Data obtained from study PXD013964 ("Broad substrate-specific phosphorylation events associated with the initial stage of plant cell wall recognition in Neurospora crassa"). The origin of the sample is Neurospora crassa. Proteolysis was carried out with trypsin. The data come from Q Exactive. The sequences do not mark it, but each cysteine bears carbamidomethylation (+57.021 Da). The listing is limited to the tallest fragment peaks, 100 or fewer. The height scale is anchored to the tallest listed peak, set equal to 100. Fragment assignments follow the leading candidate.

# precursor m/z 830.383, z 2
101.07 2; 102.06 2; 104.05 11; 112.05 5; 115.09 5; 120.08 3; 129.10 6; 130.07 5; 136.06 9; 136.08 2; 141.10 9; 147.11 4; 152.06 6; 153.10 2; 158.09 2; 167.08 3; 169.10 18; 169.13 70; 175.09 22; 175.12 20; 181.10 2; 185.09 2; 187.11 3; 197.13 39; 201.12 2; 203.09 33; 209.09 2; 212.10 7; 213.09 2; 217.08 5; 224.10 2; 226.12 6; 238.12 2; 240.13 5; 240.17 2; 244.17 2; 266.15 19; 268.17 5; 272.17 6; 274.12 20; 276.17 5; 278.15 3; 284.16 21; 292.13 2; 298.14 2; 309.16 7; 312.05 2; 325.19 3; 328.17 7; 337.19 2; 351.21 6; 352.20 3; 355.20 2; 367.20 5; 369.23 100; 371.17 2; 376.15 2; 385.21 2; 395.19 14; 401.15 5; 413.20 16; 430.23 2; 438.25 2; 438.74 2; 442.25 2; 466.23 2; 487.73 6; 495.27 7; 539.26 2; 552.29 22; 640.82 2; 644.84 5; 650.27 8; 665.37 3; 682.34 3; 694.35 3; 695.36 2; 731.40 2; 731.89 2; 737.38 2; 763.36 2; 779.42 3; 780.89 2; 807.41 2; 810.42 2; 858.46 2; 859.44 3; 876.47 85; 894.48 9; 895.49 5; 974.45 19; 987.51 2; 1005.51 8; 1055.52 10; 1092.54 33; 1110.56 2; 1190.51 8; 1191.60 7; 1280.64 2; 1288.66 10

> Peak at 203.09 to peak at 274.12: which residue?
The gap amounts to 71.03; the matching residue is alanine (A) at residue mass 71.04.

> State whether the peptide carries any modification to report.
Yes, the peptide carries phosphorylation on S13.

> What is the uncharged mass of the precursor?
1658.751 Da, i.e. (m/z − 1.00728) × 2.

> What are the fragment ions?
175.12: y1 +R, 272.17: y2 +P, 369.23: y3 +P, 650.27: y6 +GGS[Phospho], 763.36: y7 +L, 974.45: y9 +PN, 487.73: y9^2+, 1190.51: y11 +SE, 203.09: b2 +MA, 274.12: b3 +A, 371.17: b4 +P, 158.09: y1-NH3, 351.21: y3-H2O, 352.20: y3-NH3, 438.25: y4-H3PO4, 495.27: y5-H3PO4, 552.29: y6-H3PO4, 665.37: y7-H3PO4, 779.42: y8-H3PO4, 876.47: y9-H3PO4, 438.74: y9-H3PO4^2+, 1005.51: y10-H3PO4, 1092.54: y11-H3PO4, 1191.60: y12-H3PO4, 1288.66: y13-H3PO4, 644.84: y13-H3PO4^2+, 539.26: b6-H2O, 175.09: a2, 141.10: int(AP-CO), 169.10: int(AP), 169.13: int(PV-CO), 187.11: int(VS), 197.13: int(PV), 212.10: int(PN), 217.08: int(SE), 240.13: int(AAP), 266.15: int(PVS-H2O), 268.17: int(APV), 284.16: int(PVS), 325.19: int(PNL), 355.20: int(APVS), 413.20: int(PVSE), 102.06: Imm-E, 104.05: Imm-M

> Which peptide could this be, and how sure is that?
MAAPVSEPNLGGS[Phospho]PPR (prob. 0.99)

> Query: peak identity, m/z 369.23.
The ion y3 gives the peak at m/z 369.23; it corresponds to the last 3 residues (PPR), charge 1+.